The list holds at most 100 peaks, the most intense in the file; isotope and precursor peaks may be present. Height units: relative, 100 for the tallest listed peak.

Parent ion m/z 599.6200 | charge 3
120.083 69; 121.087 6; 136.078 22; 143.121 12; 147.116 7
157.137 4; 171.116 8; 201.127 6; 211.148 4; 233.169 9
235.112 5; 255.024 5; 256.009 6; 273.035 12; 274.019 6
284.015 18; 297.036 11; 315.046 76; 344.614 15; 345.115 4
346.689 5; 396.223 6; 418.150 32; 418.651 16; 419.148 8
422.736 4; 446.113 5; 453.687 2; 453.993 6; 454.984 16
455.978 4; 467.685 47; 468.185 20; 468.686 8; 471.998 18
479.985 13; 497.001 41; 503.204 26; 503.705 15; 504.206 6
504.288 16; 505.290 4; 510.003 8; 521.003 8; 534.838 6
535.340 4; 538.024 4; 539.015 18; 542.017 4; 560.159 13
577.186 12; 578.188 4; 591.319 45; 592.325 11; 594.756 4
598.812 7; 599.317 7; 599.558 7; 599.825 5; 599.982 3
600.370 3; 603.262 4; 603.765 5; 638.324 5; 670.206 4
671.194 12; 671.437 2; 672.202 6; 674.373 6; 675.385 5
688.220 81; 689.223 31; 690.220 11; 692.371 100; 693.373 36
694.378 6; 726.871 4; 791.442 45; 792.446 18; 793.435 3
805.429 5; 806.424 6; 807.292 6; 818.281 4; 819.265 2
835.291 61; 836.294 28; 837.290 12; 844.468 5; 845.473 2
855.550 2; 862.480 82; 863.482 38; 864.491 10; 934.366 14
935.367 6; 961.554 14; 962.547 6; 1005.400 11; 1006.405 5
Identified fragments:
147.116,y1
504.288,y5
591.319,y6
692.371,y7
346.689,y7++
791.442,y8
396.223,y8++
862.480,y9
961.554,y10
201.127,y2-NH3
844.468,y9-H2O
422.736,y9-H2O++
120.083,Imm-F
121.087,Imm-F M+1
505.290,y5 M+1
592.325,y6 M+1
693.373,y7 M+1
694.378,y7 M+2
792.446,y8 M+1
845.473,y9-H2O M+1
863.482,y9 M+1
864.491,y9 M+2
Possible sequences:
1) (+43.01)-MDENRFVAVTSTNAAK	strong
Mods: carbamylation on the N-terminus
Formula: C74H121N23O27S
Mass error: -7.9 ppm
Intensity explained: 36%
Organism: Homo sapiens
Observed mass: 1795.838 Da
Stretches of unproven order: M1-F6, T12-A15

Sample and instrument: This one is from Homo sapiens. Enzyme used for proteolysis: trypsin. Fragmentation was done with HCD.